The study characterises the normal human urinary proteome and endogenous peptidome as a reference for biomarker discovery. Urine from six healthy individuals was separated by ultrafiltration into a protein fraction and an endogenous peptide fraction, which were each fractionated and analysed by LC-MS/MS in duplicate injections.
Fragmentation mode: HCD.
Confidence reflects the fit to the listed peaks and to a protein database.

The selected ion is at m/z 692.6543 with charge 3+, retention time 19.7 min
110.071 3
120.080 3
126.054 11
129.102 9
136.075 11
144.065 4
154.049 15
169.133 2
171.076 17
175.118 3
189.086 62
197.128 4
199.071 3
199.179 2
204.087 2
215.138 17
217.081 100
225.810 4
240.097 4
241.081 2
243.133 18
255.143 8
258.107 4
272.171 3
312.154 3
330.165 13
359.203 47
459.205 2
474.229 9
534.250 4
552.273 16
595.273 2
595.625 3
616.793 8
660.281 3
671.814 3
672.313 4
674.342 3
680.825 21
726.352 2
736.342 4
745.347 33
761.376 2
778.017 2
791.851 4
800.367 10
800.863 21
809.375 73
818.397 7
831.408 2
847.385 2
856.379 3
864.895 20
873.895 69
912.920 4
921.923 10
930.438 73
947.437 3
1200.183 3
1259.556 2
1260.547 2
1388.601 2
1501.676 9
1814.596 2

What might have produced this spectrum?
SELEQEQEREGSSLDSPR (99%)

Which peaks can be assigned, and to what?
* 175.118 = y1
* 189.086 = a2
* 199.071 = b2-H2O
* 215.138 = internal EL-CO
* 217.081 = b2
* 240.097 = internal EQ-H2O
* 243.133 = internal EL
* 255.143 = y2-NH3
* 258.107 = internal EQ
* 272.171 = y2
* 312.154 = b3-H2O
* 330.165 = b3
* 359.203 = y3
* 459.205 = b4
* 474.229 = y4
* 552.273 = y10^2
* 616.793 = y11^2
* 671.814 = y12-H2O^2
* 672.313 = y12-NH3^2
* 674.342 = y6
* 680.825 = y12^2
* 736.342 = y13-H2O^2
* 745.347 = y13^2
* 761.376 = y7
* 800.367 = y14-H2O^2
* 800.863 = y14-NH3^2
* 809.375 = y14^2
* 818.397 = y8
* 864.895 = y15-H2O^2
* 873.895 = y15^2
* 921.923 = y16-NH3^2
* 930.438 = y16^2
* 947.437 = y9

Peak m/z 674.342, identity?
The ion y6 accounts for m/z 674.342: the last 6 residues (SLDSPR), charge 1+.